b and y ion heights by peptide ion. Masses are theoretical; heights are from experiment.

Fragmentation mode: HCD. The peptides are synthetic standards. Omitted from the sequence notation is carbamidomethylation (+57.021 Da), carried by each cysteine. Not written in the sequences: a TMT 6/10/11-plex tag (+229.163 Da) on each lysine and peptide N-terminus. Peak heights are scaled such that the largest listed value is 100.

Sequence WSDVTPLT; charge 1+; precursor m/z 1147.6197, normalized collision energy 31
mz 330.20; height 5; ion y3
mz 416.25; height 13; ion b1
mz 503.28; height 10; ion b2
mz 618.31; height 100; ion b3
mz 717.38; height 51; ion b4
mz 818.42; height 84; ion b5
mz 915.48; height 5; ion b6
mz 1028.56; height 19; ion b7

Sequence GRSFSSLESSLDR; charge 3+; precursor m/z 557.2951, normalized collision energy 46
mz 175.12; height 100; ion y1
mz 222.15; height 18; ion b2^2
mz 265.67; height 5; ion b3^2
mz 287.19; height 6; ion b1
mz 290.15; height 9; ion y2
mz 339.20; height 2; ion b4^2
mz 382.72; height 4; ion b5^2
mz 403.23; height 10; ion y3
mz 426.23; height 11; ion b6^2
mz 443.29; height 2; ion b2
mz 482.77; height 12; ion b7^2
mz 490.26; height 11; ion y4
mz 547.30; height 31; ion b8^2
mz 577.29; height 37; ion y5
mz 590.81; height 10; ion b9^2
mz 634.33; height 2; ion b10^2
mz 706.34; height 21; ion y6
mz 748.38; height 6; ion b12^2
mz 764.43; height 2; ion b5
mz 819.42; height 8; ion y7
mz 851.46; height 6; ion b6
mz 906.45; height 8; ion y8
mz 964.54; height 2; ion b7
mz 993.48; height 8; ion y9
mz 1093.58; height 3; ion b8
mz 1140.55; height 2; ion y10
mz 1227.59; height 3; ion y11

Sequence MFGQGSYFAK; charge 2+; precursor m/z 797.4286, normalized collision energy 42
mz 361.21; height 100; ion b1
mz 376.28; height 82; ion y1
mz 447.31; height 40; ion y2
mz 508.28; height 32; ion b2
mz 565.30; height 24; ion b3
mz 594.38; height 29; ion y3
mz 693.36; height 23; ion b4
mz 750.38; height 16; ion b5
mz 757.44; height 11; ion y4
mz 837.41; height 24; ion b6
mz 844.48; height 6; ion y5
mz 901.50; height 12; ion y6
mz 1000.48; height 11; ion b7
mz 1029.56; height 2; ion y7
mz 1086.58; height 7; ion y8
mz 1147.54; height 6; ion b8
mz 1218.58; height 3; ion b9
mz 1233.65; height 5; ion y9

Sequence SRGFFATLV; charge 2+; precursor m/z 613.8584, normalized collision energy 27
mz 118.09; height 3; ion y1
mz 231.17; height 15; ion y2
mz 332.22; height 2; ion y3
mz 339.20; height 1; ion b4^2
mz 412.73; height 5; ion b5^2
mz 448.25; height 8; ion b6^2
mz 473.30; height 1; ion b2
mz 498.78; height 42; ion b7^2
mz 555.32; height 100; ion b8^2
mz 677.39; height 2; ion b4
mz 824.46; height 1; ion b5
mz 895.50; height 5; ion b6
mz 996.55; height 11; ion b7
mz 1109.63; height 2; ion b8

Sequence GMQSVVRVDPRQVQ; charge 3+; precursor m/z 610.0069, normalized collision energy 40
mz 147.08; height 9; ion y1
mz 246.14; height 2; ion y2
mz 287.19; height 3; ion b1
mz 418.23; height 4; ion b2
mz 494.28; height 11; ion b7^2
mz 543.82; height 3; ion b8^2
mz 546.29; height 7; ion b3
mz 601.33; height 100; ion b9^2
mz 627.36; height 89; ion y5
mz 633.32; height 12; ion b4
mz 649.86; height 2; ion b10^2
mz 705.89; height 2; ion y12^2
mz 727.91; height 2; ion b11^2
mz 732.39; height 9; ion b5
mz 831.46; height 2; ion b6
mz 841.45; height 1; ion y7

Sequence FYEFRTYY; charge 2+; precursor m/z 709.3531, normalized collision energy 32
mz 182.08; height 12; ion y1
mz 345.14; height 17; ion y2
mz 377.24; height 29; ion b1
mz 446.19; height 4; ion y3
mz 486.76; height 48; ion b5^2
mz 537.28; height 13; ion b6^2
mz 540.30; height 25; ion b2
mz 602.29; height 4; ion y4
mz 618.82; height 25; ion b7^2
mz 669.34; height 100; ion b3
mz 749.36; height 79; ion y5
mz 816.41; height 23; ion b4
mz 878.40; height 17; ion y6
mz 1041.47; height 43; ion y7